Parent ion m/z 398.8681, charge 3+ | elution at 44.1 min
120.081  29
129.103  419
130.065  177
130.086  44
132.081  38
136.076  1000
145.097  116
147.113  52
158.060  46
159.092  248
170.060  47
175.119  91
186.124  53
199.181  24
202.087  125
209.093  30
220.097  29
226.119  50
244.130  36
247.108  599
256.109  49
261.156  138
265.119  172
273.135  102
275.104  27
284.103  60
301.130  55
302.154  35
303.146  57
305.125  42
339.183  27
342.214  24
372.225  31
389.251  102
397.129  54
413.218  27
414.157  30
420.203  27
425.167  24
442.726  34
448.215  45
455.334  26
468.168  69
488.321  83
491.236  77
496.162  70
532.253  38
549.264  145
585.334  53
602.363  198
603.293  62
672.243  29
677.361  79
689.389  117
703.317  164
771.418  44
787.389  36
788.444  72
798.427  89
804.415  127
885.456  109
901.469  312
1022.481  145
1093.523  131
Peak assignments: 147.113 = y1 +K, 261.156 = y2 +N, 389.251 = y3 +K, 488.321 = y4 +V, 602.363 = y5 +N, 788.444 = y6 +W, 129.103 = y1-H2O, 130.086 = y1-NH3, 244.130 = y2-NH3, 372.225 = y3-NH3, 585.334 = y5-NH3, 771.418 = y6-NH3, 885.456 = y7-NH3, 275.104 = b2-H2O, 265.119 = a2, 342.214 = int. NVK, 136.076 = immonium Y, 159.092 = immonium W
Putative peptide: EYNWNVKNK 99%
Molecular formula: C54H79N15O16 | Monoisotopic mass: 1193.5829 Da | Matched intensity: 43% | Backbone bonds with an ion: 6 of 8 | Taxon: Homo sapiens

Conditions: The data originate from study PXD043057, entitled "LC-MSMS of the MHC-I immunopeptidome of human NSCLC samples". The biological source of the sample is Homo sapiens. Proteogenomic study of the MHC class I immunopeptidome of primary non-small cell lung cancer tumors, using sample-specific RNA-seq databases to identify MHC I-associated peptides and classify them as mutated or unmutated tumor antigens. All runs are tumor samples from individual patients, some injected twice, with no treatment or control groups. Sample details: material: lung tumor tissue; clinical group: non-small cell lung carcinoma; extract: MHC class I immunoprecipitation (W6/32), eluted peptides. No digest: the peptides were measured without adding a protease. Run on orbitrap.